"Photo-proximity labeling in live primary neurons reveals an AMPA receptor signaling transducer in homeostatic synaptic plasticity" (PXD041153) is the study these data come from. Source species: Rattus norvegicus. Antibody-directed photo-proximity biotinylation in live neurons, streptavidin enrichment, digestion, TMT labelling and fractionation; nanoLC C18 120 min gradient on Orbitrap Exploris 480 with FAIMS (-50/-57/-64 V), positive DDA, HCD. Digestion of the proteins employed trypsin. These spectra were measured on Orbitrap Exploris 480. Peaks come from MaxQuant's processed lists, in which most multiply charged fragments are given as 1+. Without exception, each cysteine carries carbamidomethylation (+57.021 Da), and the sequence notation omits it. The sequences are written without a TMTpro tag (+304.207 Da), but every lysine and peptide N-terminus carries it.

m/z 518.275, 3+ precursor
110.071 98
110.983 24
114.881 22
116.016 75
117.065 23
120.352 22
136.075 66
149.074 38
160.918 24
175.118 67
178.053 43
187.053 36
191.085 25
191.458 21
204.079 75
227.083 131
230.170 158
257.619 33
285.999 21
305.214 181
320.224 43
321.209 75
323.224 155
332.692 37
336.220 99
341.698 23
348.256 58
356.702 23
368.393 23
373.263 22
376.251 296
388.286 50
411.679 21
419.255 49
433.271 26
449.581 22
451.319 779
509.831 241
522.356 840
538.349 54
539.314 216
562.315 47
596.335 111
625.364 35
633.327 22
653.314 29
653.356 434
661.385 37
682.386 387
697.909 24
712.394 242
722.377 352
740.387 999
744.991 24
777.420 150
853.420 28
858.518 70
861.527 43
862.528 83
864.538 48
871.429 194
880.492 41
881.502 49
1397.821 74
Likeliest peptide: AYGGSMCAK, 0.99
Monoisotopic mass: 1551.8035 Da
Explained intensity: 67%
Backbone bonds with an ion: 8 of 8
Taxon: Rattus norvegicus
Measured neutral mass: 1551.803 Da
Stretches of unproven order: none
Annotated peaks: imm. Y at 136.075, whole tag at 305.214, y3^2 at 341.698, a1 at 348.256, b1 at 376.251, y1 at 451.319, y2 at 522.356, b2 at 539.314, b3 at 596.335, a4 at 625.364, b4 at 653.356, y3 at 682.386, a5 at 712.394, b5-18 at 722.377, b5 at 740.387, b6-18 at 853.420, b6 at 871.429